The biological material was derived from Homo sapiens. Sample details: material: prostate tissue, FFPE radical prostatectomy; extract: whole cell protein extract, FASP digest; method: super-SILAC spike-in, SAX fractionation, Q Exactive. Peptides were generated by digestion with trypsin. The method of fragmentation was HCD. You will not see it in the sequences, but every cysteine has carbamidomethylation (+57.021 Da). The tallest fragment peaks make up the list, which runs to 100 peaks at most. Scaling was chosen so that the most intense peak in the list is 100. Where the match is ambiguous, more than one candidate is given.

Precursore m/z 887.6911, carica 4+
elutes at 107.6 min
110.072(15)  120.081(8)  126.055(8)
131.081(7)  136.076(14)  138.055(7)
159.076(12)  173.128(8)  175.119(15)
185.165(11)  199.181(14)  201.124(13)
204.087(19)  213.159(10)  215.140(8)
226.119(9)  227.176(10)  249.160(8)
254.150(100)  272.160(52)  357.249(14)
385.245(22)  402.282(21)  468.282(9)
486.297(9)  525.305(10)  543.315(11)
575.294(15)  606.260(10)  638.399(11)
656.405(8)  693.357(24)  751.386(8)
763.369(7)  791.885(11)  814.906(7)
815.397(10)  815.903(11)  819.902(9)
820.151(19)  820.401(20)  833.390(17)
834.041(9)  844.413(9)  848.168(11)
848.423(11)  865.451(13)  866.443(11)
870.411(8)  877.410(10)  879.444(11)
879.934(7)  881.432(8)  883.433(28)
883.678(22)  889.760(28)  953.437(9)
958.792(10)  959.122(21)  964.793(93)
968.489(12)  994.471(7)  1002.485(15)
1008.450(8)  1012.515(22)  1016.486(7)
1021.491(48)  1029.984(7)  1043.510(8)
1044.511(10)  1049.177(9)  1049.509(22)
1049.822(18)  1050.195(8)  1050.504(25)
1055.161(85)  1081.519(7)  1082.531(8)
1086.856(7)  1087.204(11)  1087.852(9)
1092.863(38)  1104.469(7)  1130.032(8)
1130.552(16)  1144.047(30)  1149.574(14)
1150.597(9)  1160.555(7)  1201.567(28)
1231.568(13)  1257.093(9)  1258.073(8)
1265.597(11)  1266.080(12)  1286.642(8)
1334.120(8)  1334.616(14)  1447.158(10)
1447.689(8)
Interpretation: ASLLTGLPQHQN[Deamidated]GMYGLHQDVHHFNSFDKVR
Certainty: almost certain, 98%
Mods: deamidation on N12; Chemical formula: C157H235N47O46S; Explained intensity: 68%; Protein match: N-sulphoglucosamine sulphohydrolase (SGSH, P51688); Residues: 75-105; Organism: Homo sapiens; Neutral mass: 3546.735 Da; Stretches of unproven order: A1-S2, P8-Q9, G13-Y15, G16-L17, Q19-D20, N25-D28, K29-V30
Peak labels: b3-H2O 254.15; y24(3+) 964.79; y27(3+) 1055.16; b3 272.16; y26(3+) 1021.49; y28(3+) 1092.86; y19(2+) 1144.05; y22(3+) 889.76; y14(2+) 883.43; y20(2+) 1201.57; y11(2+) 693.36; b4 385.25; y8 1012.52; b28(3+) 1049.51; y3 402.28; y28(4+) M+2 820.40; y28(4+) M+1 820.15; y29(3+) 1130.55; y25(3+) 1002.49; y9(2+) 575.29; y1 175.12; immonium H 110.07; immonium Y 136.08; a4 357.25; y9 1149.57; y22(2+) M+1 1334.62; internal-LL-CO 199.18; internal-SL 201.12; y7 865.45; b2 159.08; y16(2+) 968.49; y7-NH3 848.42; b7-H2O 638.40; b6 543.32; y21(2+) 1265.60; y29(4+) 848.17; b6-H2O 525.31; internal-PQHQN[Deamidated] 606.26; internal-LL 227.18; b5-H2O 468.28; internal-PQ 226.12; y21-NH3(2+) 1257.09; b5 486.30; y28(4+) 819.90; y10 1286.64; internal-LT 215.14; immonium F 120.08; y22(2+) 1334.12; internal-SL-CO 173.13; b7 656.41; y13(2+) 814.91; a2 131.08